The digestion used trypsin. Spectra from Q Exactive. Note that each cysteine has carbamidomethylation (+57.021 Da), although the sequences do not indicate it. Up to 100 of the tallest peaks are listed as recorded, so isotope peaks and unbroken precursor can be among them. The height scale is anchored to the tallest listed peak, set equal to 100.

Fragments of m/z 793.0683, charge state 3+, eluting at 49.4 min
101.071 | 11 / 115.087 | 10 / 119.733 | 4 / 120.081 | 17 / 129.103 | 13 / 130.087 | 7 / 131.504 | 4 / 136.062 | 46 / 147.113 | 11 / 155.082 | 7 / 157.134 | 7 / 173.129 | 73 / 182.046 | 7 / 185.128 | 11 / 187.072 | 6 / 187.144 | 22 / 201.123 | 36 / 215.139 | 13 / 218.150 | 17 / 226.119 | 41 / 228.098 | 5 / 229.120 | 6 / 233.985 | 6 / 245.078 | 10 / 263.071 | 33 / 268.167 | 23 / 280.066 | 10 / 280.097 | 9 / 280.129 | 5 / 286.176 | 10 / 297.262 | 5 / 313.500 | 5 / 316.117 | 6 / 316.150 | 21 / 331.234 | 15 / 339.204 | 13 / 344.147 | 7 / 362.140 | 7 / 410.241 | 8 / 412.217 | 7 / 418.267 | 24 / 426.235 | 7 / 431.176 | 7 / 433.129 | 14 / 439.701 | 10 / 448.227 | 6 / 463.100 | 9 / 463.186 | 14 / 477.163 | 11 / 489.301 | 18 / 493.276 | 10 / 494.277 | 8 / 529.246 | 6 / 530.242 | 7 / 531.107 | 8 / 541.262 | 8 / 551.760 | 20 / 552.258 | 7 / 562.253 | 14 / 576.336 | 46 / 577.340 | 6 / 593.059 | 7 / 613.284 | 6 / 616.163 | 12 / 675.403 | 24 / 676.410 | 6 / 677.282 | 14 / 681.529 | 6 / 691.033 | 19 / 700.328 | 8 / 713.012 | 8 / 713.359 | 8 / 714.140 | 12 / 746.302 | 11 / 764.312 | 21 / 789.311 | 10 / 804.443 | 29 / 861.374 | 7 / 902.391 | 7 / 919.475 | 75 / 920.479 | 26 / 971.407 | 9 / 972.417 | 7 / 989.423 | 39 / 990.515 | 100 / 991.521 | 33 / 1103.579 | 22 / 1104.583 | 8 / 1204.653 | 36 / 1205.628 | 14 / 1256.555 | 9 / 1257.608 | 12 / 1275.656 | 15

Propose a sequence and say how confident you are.
- SIDM(ox)VDSPQLATLADEVSASLAK (confidence 0.99)

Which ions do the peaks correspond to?
ion	m/z
y1+	147.113
y2+	218.150
y3+	331.234
y4+	418.267
y5+	489.301
y6+	576.336
y7+	675.403
y8+	804.443
y9+	919.475
y10+	990.515
y12+	1204.653
b2+	201.123
b3+	316.150
b4+	463.186
b5+	562.253
b6+	677.282
b7+	764.312
b8+	861.374
b9+	989.423
y1-H2O+	129.103
y1-NH3+	130.087
b6-CH4SO+	613.284
b7-H2O+	746.302
b9-H2O+	971.407
a2+	173.129
LA-CO internal	157.134
LA internal	185.128
AD internal	187.072
TL-CO internal	187.144
TL internal	215.139
PQ internal	226.119
ID internal	229.120
DE internal	245.078
DM(ox) internal	263.071
LAT-H2O internal	268.167
LAT internal	286.176
PQL internal	339.204
DEV internal	344.147
DM(ox)V internal	362.140
PQLA internal	410.241
SPQL internal	426.235
DEVS internal	431.176
DM(ox)VD internal	477.163
imm. Q	101.071
y6+ iso1	577.340
y7+ iso1	676.410
y9+ iso1	920.479
b9-H2O+ iso1	972.417
y10+ iso1	991.521

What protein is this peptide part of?
Microtubule-associated protein tau (MAPT, P10636), residues 733 to 755.